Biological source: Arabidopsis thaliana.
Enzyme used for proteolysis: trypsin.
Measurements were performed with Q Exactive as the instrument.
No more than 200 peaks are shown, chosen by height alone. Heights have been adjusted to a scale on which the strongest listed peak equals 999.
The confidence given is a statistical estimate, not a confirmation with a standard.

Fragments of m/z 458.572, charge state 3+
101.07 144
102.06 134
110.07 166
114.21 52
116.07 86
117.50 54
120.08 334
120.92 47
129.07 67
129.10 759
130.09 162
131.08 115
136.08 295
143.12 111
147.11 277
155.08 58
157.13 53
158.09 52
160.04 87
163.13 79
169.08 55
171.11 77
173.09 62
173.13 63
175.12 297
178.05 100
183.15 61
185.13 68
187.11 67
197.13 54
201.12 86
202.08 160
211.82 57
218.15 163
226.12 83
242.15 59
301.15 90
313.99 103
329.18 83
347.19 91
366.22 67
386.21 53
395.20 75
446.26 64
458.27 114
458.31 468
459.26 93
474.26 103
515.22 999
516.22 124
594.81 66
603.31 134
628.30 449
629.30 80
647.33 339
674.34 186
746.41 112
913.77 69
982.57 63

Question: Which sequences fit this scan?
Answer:
  RQDDIVSNVEAK | very strong, 99%

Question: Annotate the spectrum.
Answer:
515.22 → b4
129.10 → y1-H2O
628.30 → b5
647.33 → y6
147.11 → y1
218.15 → y2
130.09 → y1-NH3
101.07 → Q immonium
102.06 → E immonium
516.22 → b4 13C
746.41 → y7
347.19 → y3
301.15 → int(VSN)
201.12 → y2-NH3
329.18 → y3-H2O
629.30 → b5 13C
446.26 → y4

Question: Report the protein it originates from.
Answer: Probable prolyl 4-hydroxylase 7 (P4H7, Q8L970), residues 117 to 128 (other genes whose proteins hold it: 2).

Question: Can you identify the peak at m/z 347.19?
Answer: The peak at m/z 347.19 is assigned to y3, which represents the last 3 residues (EAK), charge 1+.

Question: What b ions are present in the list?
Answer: b4 and b5.

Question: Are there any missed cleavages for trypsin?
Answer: The enzyme failed to cut after R1, giving a count of 1.